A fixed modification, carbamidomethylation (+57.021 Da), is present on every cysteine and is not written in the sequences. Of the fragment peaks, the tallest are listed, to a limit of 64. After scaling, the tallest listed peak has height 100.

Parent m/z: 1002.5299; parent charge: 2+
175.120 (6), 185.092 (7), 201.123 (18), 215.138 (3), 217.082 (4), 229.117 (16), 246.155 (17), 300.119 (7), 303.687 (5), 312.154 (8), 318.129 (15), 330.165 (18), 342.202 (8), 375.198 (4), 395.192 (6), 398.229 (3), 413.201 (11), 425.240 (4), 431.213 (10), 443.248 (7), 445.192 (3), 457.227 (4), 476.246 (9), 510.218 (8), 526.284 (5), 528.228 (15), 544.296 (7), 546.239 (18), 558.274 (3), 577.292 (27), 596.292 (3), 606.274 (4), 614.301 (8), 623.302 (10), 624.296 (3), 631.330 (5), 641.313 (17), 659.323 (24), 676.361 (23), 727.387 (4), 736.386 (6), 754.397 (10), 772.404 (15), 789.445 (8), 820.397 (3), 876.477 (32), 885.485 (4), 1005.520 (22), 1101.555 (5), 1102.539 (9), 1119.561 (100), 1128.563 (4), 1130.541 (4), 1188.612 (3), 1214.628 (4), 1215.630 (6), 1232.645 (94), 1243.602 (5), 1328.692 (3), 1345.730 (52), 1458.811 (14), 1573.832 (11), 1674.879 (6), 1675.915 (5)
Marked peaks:
m/z 175.12: y1
m/z 246.16: y2
m/z 375.20: y3
m/z 476.25: y4
m/z 577.29: y5
m/z 676.36: y6
m/z 789.45: y7
m/z 876.48: y8
m/z 1005.52: y9
m/z 1119.56: y10
m/z 1232.65: y11
m/z 1345.73: y12
m/z 1458.81: y13
m/z 1573.83: y14
m/z 1674.88: y15
m/z 229.12: b2
m/z 330.17: b3
m/z 431.21: b4
m/z 546.24: b5
m/z 659.32: b6
m/z 772.40: b7
m/z 885.49: b8
m/z 1328.69: b12
m/z 1101.56: y10-H2O
m/z 1102.54: y10-NH3
m/z 1214.63: y11-H2O
m/z 312.15: b3-H2O
m/z 413.20: b4-H2O
m/z 528.23: b5-H2O
m/z 641.31: b6-H2O
m/z 754.40: b7-H2O
m/z 201.12: a2
m/z 631.33: a6
m/z 215.14: internal-LT
m/z 217.08: internal-TD
m/z 300.12: internal-TTD-H2O
m/z 318.13: internal-TTD
m/z 342.20: internal-DLL
m/z 443.25: internal-TDLL
Likeliest peptide: DLTTDLLINESIVTTEAR, 0.99
Precursor error: +1.5 ppm | Backbone bonds with an ion: 16 of 17 | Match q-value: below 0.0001 | From protein: Large ribosomal subunit protein bL17 (rplQ, Q8DS37) | Precursor neutral mass: 2003.045 Da

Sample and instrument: organism=Streptococcus mutans serotype C. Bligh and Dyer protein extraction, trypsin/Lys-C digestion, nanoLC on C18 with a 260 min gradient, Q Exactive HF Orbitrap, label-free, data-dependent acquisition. Recorded for this sample: material: cytoplasmic membrane; medium: Terleckyj defined medium; genotype: wild type. The proteins had been digested by trypsin. The mass spectrometer was Q Exactive HF.